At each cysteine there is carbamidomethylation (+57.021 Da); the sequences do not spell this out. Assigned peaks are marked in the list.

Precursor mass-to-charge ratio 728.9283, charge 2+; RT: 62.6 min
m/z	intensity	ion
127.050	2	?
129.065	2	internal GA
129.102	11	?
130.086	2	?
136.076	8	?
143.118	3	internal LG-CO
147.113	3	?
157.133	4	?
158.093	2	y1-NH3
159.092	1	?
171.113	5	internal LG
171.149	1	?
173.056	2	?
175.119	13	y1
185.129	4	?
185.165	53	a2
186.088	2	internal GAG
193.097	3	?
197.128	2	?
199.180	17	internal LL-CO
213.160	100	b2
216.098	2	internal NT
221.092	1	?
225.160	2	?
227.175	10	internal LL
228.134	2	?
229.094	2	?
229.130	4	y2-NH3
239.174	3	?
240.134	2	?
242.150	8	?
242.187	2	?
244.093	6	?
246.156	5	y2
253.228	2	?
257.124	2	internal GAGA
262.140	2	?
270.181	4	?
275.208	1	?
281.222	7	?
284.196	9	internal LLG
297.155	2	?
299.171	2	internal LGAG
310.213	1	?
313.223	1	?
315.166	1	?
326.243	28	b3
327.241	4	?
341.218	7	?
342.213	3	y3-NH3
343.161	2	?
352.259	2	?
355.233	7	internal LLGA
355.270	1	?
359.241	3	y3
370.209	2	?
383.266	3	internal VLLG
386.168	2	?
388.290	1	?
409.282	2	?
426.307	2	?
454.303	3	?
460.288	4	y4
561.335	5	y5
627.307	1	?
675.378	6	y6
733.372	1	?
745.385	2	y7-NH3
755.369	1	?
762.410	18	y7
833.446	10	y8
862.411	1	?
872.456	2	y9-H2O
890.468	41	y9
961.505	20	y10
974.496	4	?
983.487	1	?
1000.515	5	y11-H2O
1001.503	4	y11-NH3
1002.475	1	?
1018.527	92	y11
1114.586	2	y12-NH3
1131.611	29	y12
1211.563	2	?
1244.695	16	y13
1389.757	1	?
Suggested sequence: IVLLGAGASNTTIAR
P(correct): 99%
Mods: none
Chemical formula: C63H113N19O20
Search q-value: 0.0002
Protein: Malate dehydrogenase (TDE_2446, Q73JN6)
Residues: 225-239
Organism: Treponema denticola
Precursor neutral mass: 1455.842 Da
Stretches of unproven order: I1-V2
Likely interfering peptide: IAGYLNNNIWYEKEDVDK (3+, m/z 728.69): y1 147.113, b2 185.129, b3 242.150, y2 262.140, y6 733.372, y7 862.411, y9 1211.563

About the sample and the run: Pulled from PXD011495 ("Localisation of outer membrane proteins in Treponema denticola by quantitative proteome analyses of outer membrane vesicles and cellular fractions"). The sample analysed here came from Treponema denticola ATCC 35405. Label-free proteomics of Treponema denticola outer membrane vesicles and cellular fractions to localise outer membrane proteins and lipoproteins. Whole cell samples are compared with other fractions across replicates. The proteins were cleaved with trypsin. Instrument: Q Exactive.